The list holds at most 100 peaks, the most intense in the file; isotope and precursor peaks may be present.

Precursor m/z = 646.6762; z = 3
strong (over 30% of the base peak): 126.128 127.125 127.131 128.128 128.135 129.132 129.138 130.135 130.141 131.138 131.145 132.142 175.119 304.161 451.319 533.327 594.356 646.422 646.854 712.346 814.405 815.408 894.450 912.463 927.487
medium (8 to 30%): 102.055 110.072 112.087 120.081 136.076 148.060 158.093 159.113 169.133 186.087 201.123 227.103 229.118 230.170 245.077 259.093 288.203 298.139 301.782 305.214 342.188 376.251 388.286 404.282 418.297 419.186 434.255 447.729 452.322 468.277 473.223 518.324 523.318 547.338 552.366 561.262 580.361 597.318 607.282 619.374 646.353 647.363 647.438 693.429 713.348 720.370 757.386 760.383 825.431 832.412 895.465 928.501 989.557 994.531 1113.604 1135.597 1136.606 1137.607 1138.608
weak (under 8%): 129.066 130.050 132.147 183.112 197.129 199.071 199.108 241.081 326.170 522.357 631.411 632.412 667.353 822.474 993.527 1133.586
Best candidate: [TMTpro]-YEDISVLGQRPVEE (0.99)
PTMs: a TMTpro tag on the N-terminus; Calculated monoisotopic mass: 1937.0067 Da; Matched intensity: 63%; Bond coverage: 10 of 13; Source protein: Cytochrome b-c1 complex subunit 9, mitochondrial (QCR9, Q9LXJ2); Protein positions: 59-72; Taxon: Arabidopsis thaliana; Measured neutral mass: 1937.007 Da
Fragment matches: reporter ion 128.128; y7 814.405; reporter ion 131.145; reporter ion 130.141; reporter ion 129.132; reporter ion 132.142; reporter ion 130.135; b3 712.346; reporter ion 129.138; reporter ion 131.138; b5-18 894.450; reporter ion 128.135; reporter ion 126.128; reporter ion 127.125; reporter ion 127.131; y8 927.487; b5 912.463; y7 iso1 815.408; cleaved tag 305.214; imm. E 102.055; b4 825.431; b2 597.318; imm. Y 136.076; b3 iso1 713.348; b1 468.277; y2-18 259.093; y4 473.223; y1 148.060; int GQR 342.188; y6 757.386; imm. R-17 112.087; b6-18 iso1 994.531; b6-18 993.527; y1-18 130.050; int PVE 326.170; reporter ion 132.147

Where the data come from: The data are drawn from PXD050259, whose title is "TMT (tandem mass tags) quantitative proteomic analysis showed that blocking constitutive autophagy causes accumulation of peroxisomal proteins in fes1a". The sample was taken from Arabidopsis thaliana. Experimental condition: material: seedlings; medium: MS solid medium. Protein cleavage by trypsin. Instrument = Q Exactive HF; fragmentation = HCD.